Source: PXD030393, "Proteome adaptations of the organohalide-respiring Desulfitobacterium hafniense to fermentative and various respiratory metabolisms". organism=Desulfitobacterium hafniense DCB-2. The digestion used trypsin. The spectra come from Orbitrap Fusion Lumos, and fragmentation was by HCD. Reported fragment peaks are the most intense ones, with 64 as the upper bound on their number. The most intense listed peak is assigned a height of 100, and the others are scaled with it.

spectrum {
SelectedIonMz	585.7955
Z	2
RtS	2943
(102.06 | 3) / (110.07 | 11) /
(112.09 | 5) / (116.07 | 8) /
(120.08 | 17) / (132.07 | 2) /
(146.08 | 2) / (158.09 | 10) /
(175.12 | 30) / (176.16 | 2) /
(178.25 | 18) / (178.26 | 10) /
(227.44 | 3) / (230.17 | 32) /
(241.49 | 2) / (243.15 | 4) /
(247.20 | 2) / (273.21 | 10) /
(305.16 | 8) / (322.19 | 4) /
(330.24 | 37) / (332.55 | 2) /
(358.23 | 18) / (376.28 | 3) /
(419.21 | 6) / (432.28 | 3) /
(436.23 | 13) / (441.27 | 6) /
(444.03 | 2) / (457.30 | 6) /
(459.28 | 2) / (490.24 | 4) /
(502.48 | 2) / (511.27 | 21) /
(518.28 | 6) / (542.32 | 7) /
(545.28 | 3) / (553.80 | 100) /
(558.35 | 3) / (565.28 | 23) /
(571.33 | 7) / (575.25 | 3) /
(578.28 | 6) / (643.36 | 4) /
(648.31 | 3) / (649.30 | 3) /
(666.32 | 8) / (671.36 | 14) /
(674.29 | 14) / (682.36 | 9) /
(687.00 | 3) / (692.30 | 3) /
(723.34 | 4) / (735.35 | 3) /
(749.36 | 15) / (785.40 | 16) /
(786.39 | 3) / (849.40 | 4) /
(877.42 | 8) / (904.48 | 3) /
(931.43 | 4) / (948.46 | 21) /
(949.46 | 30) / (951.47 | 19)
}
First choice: [+229.1629]-QM[+15.9949]TENFR (very strong)
Modified residues: a TMT 6/10/11-plex tag on the N-terminus and oxidation on M2
Theoretical neutral mass: 1169.5702 Da
Error: +5.3 ppm
Species: Desulfitobacterium hafniense
Precursor neutral mass: 1169.576 Da
Termini: one end was not made by the enzyme
Fragment annotation: y1 = 175.12; y2 = 322.19; y3 = 436.23; y4 = 565.28; y5 = 666.32; b1 = 358.23; b4 = 735.35; b5 = 849.40; y1-NH3 = 158.09; y2-NH3 = 305.16; y3-NH3 = 419.21; y5-H2O = 648.31; y5-NH3 = 649.30; y6-CH4SO = 749.36; b2-CH4SO = 441.27; b3-CH4SO = 542.32; b4-CH4SO = 671.36; b5-CH4SO = 785.40; a1 = 330.24; prec-CH4SO++ = 553.80; Imm-E = 102.06; Imm-R-NH3 = 112.09; Imm-F = 120.08; cleaved tag = 230.17